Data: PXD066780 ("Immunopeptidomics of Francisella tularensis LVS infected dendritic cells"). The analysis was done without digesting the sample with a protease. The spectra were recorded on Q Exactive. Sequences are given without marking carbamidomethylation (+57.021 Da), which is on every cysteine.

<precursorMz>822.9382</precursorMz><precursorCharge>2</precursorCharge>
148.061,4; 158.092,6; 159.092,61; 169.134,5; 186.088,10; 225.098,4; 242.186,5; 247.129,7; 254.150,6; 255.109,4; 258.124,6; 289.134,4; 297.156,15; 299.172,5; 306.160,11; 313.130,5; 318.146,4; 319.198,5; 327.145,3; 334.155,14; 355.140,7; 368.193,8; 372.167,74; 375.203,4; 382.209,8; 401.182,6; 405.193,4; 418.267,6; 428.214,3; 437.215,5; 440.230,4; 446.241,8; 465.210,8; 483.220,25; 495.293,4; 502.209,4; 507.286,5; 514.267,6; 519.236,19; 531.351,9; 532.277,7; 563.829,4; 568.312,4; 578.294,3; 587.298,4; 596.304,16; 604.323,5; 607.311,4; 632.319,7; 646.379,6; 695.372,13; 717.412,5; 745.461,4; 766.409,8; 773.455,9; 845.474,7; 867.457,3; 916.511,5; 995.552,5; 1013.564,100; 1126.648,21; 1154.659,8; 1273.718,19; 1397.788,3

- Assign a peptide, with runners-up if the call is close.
  1. NAWFLPAQADIVATK (99%)

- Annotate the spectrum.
  319.198 y3, 418.267 y4, 531.351 y5, 646.379 y6, 717.412 y7, 845.474 y8, 916.511 y9, 1013.564 y10, 507.286 y10++, 1126.648 y11, 563.829 y11++, 1273.718 y12, 186.088 b2, 372.167 b3, 519.236 b4, 632.319 b5, 995.552 y10-H2O, 355.140 b3-NH3, 502.209 b4-NH3, 158.092 a2, 604.323 a5, 258.124 internal AW, 297.156 internal PAQ, 306.160 internal WF-CO, 334.155 internal WF, 368.193 internal PAQA, 405.193 internal AWF, 428.214 internal QADI, 483.220 internal PAQAD, 596.304 internal PAQADI, 159.092 imm W